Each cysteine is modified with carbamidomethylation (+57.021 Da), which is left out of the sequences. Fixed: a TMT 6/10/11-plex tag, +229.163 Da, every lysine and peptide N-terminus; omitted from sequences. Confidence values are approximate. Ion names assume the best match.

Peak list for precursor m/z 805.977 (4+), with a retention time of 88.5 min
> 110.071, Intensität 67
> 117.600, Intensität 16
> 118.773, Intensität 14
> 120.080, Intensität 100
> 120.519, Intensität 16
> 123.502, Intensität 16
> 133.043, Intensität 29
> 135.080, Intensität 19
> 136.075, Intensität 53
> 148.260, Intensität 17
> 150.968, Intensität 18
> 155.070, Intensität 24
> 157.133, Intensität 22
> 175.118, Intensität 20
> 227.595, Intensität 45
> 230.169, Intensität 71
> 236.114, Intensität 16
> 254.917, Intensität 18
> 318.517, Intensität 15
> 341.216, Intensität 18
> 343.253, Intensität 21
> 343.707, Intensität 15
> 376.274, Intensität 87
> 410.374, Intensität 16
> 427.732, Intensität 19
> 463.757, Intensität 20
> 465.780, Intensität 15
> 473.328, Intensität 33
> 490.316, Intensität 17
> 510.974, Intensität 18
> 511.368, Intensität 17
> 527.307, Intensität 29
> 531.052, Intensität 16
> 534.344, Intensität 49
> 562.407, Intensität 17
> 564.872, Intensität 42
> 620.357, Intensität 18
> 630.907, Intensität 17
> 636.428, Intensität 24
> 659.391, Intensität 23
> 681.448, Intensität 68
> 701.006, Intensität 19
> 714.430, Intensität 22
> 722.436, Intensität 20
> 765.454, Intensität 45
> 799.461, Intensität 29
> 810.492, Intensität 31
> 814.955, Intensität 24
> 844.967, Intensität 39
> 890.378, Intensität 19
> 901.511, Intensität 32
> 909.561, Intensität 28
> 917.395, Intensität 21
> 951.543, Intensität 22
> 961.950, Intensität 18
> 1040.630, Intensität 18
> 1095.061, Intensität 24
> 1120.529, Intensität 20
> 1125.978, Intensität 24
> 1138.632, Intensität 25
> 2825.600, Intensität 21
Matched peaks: {"y1": 376.27, "y3": 534.34, "y5": 810.49, "y6": 909.56, "b6²⁺": 564.87, "b9²⁺": 714.43, "b11²⁺": 844.97, "b12²⁺": 901.51, "y19-NH3²⁺": 1138.63, "int. LLN": 341.22, "imm C(cam)": 133.04, "imm Y": 136.08, "cleaved tag": 230.17}
Candidate: KLLDSLPSDTCLVLLNAVYLSAK
How sure: highly likely, 90%
Also possible: nothing close
Mods: only the fixed ones | Molecular formula: C138[13C]12H253N30[15N]3O41S | Theoretical neutral mass: 3219.8761 Da | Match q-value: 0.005 | Precursor neutral mass: 3219.879 Da | Residues the ladder does not order: K1-L6, P7-D9, T10-C11, V13-A17, Y19-L20, S21-A22

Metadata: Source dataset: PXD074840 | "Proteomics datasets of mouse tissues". The sample under study is from Mus musculus. Sample conditions: strain: C57BL/6N; sex: male and female mixed in TMT set. Proteins were subjected to digestion with trypsin. Run on Orbitrap Exploris 240, fragmented with HCD.